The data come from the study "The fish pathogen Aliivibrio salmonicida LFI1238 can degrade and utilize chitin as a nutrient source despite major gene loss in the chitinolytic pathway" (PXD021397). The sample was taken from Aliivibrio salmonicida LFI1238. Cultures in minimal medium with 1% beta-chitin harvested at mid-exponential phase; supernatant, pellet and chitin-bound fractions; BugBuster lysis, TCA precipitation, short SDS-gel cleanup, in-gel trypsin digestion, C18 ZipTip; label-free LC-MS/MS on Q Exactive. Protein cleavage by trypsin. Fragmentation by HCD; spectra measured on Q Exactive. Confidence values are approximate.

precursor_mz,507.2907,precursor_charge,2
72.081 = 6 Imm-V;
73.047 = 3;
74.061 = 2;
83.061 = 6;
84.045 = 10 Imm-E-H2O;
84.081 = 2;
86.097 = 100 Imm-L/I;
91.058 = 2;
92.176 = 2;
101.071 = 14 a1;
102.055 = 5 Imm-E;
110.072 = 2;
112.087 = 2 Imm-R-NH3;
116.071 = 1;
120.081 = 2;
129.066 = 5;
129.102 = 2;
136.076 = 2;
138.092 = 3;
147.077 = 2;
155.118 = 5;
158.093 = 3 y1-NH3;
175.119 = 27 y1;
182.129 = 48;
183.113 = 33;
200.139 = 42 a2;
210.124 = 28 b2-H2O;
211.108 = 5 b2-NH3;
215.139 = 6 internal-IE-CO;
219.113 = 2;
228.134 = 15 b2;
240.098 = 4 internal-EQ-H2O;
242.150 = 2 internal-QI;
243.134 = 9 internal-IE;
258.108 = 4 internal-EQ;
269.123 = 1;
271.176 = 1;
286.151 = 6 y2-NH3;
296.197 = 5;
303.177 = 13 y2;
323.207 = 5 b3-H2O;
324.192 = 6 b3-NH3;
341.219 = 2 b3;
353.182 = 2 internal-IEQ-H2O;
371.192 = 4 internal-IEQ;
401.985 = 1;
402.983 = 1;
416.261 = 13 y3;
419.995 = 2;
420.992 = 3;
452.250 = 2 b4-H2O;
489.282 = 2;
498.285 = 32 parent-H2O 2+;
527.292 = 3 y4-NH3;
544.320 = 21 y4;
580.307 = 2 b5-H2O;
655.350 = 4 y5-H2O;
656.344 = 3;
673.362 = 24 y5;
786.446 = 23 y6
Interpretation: QVIEQIQR
Estimated confidence: 0.99
Other contenders: none found
Modified residues: none
Theoretical neutral mass: 1012.5665 Da
Precursor error: +0.3 ppm
Share of listed intensity explained: 75%
Organism: Aliivibrio salmonicida
Observed mass: 1012.567 Da
Order taken from the database: Q1-V2